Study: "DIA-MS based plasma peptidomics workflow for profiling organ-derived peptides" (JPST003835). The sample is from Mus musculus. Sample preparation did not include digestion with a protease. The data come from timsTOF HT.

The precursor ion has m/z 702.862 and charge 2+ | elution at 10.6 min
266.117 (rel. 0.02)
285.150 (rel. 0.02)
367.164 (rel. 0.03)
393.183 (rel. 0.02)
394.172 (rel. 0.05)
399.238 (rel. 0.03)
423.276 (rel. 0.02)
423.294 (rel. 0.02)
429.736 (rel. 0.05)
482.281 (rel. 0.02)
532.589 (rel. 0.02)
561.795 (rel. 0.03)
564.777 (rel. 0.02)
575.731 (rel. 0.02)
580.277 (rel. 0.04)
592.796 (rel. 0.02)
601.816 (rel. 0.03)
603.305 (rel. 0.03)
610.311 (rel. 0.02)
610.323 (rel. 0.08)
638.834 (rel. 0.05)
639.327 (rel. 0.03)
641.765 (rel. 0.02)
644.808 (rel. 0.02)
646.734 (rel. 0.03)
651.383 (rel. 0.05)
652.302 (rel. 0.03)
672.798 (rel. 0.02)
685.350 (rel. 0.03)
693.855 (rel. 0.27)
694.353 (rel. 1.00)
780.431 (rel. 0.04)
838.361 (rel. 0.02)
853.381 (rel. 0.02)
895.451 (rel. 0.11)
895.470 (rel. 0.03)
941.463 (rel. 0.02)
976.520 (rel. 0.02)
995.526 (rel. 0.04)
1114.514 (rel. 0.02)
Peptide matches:
- QGPQVDETQFKK | 99%
Modifications: none
Molecular formula: C61H97N17O21
Species: Mus musculus
Peak identities: 266.117 b3-NH3, 393.183 b4-H2O, 394.172 b4-NH3, 561.795 y9²⁺, 601.816 y10-NH3²⁺, 610.323 y10²⁺, 638.834 y11²⁺, 651.383 y5, 693.855 parent-H2O²⁺, 694.353 parent-NH3²⁺, 780.431 y6, 838.361 b8-NH3, 895.451 y7, 976.520 y8-H2O